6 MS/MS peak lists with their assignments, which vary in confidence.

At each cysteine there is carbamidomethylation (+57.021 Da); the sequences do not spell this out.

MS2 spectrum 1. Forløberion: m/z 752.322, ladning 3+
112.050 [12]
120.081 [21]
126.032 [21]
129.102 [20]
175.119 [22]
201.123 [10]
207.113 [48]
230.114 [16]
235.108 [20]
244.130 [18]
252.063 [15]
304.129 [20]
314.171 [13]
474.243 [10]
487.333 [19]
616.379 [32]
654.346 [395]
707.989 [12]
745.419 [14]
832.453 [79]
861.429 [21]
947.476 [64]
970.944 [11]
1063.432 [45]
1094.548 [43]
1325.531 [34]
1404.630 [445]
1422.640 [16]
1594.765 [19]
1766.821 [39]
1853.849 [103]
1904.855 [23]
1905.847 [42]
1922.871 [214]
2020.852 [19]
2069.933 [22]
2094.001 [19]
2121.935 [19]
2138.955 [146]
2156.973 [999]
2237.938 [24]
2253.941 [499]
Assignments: 175.12 (y_1), 487.33 (y_4), 616.38 (y_5), 745.42 (y_6), 832.45 (y_7), 947.48 (y_8), 474.24 (y_8^2), 1094.55 (y_9), 1594.77 (y_13), 1766.82 (y_15), 1853.85 (y_16), 2020.85 (y_17), 235.11 (b_2), 1922.87 (y_17-H3PO4), 2069.93 (y_18-H3PO4), 304.13 (b_3-H3PO4), 1063.43 (b_10-H3PO4), 1325.53 (b_12-H3PO4), 207.11 (a_2), 314.17 (internal EAL), 120.08 (imm(F))
Best hit: SFS(ph)SGDKENEFDSEEALKR (more likely than not, 65%) or S(ph)FSSGDKENEFDSEEALKR (less likely, 25%) or SFSS(ph)GDKENEFDSEEALKR (less likely, 10%)

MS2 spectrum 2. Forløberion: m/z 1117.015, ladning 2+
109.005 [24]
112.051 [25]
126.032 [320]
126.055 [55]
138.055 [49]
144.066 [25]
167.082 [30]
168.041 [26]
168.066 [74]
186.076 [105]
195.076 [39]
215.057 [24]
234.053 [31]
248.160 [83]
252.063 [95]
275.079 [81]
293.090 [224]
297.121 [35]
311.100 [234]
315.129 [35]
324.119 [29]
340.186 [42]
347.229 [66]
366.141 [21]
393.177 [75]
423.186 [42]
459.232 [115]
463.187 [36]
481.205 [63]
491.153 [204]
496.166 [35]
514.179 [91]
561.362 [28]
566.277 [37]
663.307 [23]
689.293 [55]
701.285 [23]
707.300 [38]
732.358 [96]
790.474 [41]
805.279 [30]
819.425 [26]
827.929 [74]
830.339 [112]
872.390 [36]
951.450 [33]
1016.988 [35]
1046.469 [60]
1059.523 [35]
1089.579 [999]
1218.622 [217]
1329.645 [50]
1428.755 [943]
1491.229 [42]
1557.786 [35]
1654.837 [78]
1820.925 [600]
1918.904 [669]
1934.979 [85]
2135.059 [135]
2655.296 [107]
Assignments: 248.16 (y_2), 347.23 (y_3), 561.36 (y_5), 790.47 (y_7), 1089.58 (y_10), 1218.62 (y_11), 1428.76 (y_13), 1557.79 (y_14), 1654.84 (y_15), 827.93 (y_15^2), 1918.90 (y_17), 1016.99 (y_18^2), 315.13 (b_3), 805.28 (b_7), 819.43 (y_15-NH3^2), 1820.93 (y_17-H3PO4), 951.45 (y_17-NH3^2), 1934.98 (y_18-H3PO4), 297.12 (b_3-H2O), 481.21 (b_5-H3PO4), 707.30 (b_7-H3PO4), 1046.47 (b_10-H3PO4), 340.19 (internal EPL), 491.15 (internal PS(ph)PE), 701.29 (internal PS(ph)PEPL)
Best hit: EANPS(ph)PEPLEPSDTQTLVTK (almost certain, 99%)

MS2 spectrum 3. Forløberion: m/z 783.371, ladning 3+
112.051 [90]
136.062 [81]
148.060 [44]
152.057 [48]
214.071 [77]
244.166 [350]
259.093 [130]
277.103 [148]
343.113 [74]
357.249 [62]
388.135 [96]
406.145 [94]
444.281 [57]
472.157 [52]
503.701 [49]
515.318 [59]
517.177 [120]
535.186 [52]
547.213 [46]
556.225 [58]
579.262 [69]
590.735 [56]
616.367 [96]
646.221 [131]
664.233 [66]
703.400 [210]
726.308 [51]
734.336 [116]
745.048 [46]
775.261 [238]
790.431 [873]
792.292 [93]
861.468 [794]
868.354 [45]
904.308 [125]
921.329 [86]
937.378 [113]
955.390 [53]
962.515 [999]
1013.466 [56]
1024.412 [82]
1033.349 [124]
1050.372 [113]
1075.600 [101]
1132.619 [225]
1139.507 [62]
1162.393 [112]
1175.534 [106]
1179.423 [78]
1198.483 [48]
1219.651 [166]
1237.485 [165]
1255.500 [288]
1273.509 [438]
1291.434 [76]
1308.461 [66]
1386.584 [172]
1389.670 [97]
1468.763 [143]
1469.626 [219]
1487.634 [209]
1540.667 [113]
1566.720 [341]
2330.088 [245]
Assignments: 244.17 (y_2), 357.25 (y_3), 444.28 (y_4), 515.32 (y_5), 616.37 (y_6), 703.40 (y_7), 790.43 (y_8), 861.47 (y_9), 962.52 (y_10), 1075.60 (y_11), 1132.62 (y_12), 1219.65 (y_13), 868.35 (b_8), 955.39 (b_9), 1273.51 (b_13), 1386.58 (b_14), 1487.63 (b_15), 937.38 (b_9-H2O), 1024.41 (b_10-H2O), 556.23 (b_11-H2O^2), 1198.48 (b_12-H2O), 1175.53 (b_13-H3PO4), 1255.50 (b_13-H2O), 1389.67 (b_15-H3PO4), 1469.63 (b_15-H2O), 1540.67 (b_16-H2O)
Best hit: IRADS(ph)STGSSSSGLTASSTASLPK (about even, 45%) or IRADSS(ph)TGSSSSGLTASSTASLPK (about even, 40%) or IRADSST(ph)GSSSSGLTASSTASLPK (less likely, 10%)

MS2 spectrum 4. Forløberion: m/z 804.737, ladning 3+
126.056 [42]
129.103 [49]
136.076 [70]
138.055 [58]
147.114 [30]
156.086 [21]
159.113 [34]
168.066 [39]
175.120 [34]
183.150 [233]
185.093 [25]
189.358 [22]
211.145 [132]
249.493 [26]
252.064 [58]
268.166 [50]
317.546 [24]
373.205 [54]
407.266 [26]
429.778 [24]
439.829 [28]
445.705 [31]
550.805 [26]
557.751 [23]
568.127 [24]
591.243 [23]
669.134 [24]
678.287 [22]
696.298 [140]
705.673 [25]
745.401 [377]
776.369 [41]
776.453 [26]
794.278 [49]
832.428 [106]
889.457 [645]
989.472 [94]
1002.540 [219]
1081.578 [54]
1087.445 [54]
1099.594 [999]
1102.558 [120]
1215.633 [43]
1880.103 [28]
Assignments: 175.12 (y_1), 745.40 (y_6), 373.21 (y_6^2), 832.43 (y_7), 889.46 (y_8), 1002.54 (y_9), 1099.59 (y_10), 794.28 (b_7), 1087.45 (b_10), 1081.58 (y_10-H2O), 696.30 (b_7-H3PO4), 445.71 (b_9-H3PO4^2), 989.47 (b_10-H3PO4), 1102.56 (b_11-H3PO4), 1215.63 (b_12-H3PO4), 159.11 (a_2), 183.15 (internal IP-CO), 185.09 (internal SP), 211.15 (internal IP), 268.17 (internal PLG), 407.27 (internal PPVI), 136.08 (imm(Y))
Best hit: SVSESHS(ph)PPVIIPLGSPPNVYR (less likely, 35%) or S(ph)VSESHSPPVIIPLGSPPNVYR (less likely, 25%) or SVS(ph)ESHSPPVIIPLGSPPNVYR (less likely, 15%) or SVSES(ph)HSPPVIIPLGSPPNVYR (less likely, 15%)

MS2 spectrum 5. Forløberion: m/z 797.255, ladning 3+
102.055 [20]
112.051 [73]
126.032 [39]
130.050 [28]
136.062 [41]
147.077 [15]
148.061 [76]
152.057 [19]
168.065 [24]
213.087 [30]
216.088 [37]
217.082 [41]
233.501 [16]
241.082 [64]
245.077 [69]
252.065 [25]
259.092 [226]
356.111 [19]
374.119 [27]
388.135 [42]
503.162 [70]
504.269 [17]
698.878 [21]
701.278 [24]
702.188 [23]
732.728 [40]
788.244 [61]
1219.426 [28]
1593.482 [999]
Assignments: 259.09 (b_2), 388.14 (b_3), 503.16 (b_4), 241.08 (b_2-H2O), 102.06 (a_1)
Best hit: EEEDT(ph)S(ph)EHNEDHPM(ox)EDDR (about even, 60%) or anything else (about even, 40%)

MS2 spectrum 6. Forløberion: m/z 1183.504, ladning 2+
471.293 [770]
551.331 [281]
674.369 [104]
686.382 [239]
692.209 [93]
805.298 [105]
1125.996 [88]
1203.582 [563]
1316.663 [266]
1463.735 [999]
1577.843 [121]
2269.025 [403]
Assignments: 471.29 (y_4), 686.38 (y_6), 1203.58 (y_11), 1316.66 (y_12), 1463.74 (y_13), 692.21 (b_6-H3PO4), 805.30 (b_7-H3PO4)
Best hit: CNSCS(ph)TIFIDDSTVSQPNLK (about even, 40%) or CNS(ph)CSTIFIDDSTVSQPNLK (less likely, 35%) or CNSCST(ph)IFIDDSTVSQPNLK (less likely, 15%)

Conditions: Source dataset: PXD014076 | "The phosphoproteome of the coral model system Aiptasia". Source species: Exaiptasia diaphana. Digestion protease: trypsin. Charge deconvolution was applied to those fragments whose charge was readable.